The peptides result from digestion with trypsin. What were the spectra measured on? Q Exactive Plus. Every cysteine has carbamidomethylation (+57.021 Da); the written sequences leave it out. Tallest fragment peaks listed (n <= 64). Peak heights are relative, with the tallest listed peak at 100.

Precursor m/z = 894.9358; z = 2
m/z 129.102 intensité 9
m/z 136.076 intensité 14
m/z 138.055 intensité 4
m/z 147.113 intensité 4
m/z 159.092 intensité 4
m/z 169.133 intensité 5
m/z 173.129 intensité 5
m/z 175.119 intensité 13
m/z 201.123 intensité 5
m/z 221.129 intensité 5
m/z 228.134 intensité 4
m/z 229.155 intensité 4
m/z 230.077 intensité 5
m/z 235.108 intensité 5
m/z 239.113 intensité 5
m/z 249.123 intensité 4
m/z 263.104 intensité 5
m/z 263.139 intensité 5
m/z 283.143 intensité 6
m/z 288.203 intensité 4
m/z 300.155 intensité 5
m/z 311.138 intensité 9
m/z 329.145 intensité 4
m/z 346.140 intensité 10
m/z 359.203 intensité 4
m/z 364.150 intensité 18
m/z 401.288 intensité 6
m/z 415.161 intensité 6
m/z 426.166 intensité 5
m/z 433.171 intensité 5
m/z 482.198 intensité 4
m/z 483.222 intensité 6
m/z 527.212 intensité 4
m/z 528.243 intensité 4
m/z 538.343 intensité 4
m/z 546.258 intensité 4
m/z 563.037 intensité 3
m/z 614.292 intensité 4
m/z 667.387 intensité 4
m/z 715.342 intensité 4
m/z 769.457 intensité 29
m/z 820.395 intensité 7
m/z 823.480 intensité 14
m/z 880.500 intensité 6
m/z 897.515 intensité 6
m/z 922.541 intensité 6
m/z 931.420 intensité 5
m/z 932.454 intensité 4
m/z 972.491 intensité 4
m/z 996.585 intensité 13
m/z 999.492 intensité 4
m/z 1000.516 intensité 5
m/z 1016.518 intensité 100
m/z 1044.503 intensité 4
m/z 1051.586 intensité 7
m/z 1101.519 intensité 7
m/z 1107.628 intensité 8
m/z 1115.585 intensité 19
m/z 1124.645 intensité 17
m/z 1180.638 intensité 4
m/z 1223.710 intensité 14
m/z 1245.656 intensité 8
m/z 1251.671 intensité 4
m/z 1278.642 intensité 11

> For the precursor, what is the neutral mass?
By the relation M = (m/z − 1.00728) × 2, M is 1787.857 Da.

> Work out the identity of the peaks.
136.076 (immonium Y) | 175.119 (y1) | 221.129 (a2) | 249.123 (b2) | 346.140 (b3-H2O) | 359.203 (y3) | 364.150 (b3) | 426.166 (internal DFY) | 527.212 (internal TDFY) | 820.395 (y7) | 999.492 (y9-NH3) | 1016.518 (y9) | 1115.585 (y10) | 1278.642 (y11)

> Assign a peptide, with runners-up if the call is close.
FTDFYVPVSLCTPSR
How sure: 99%
Further peaks fit a co-eluting peptide: ESFSLVQVQPGVDIIR (2+, m/z 893.99): 288.203 (y2) | 401.288 (y3) | 769.457 (y7) | 897.515 (y8) | 996.585 (y9) | 1124.645 (y10) | 1223.710 (y11)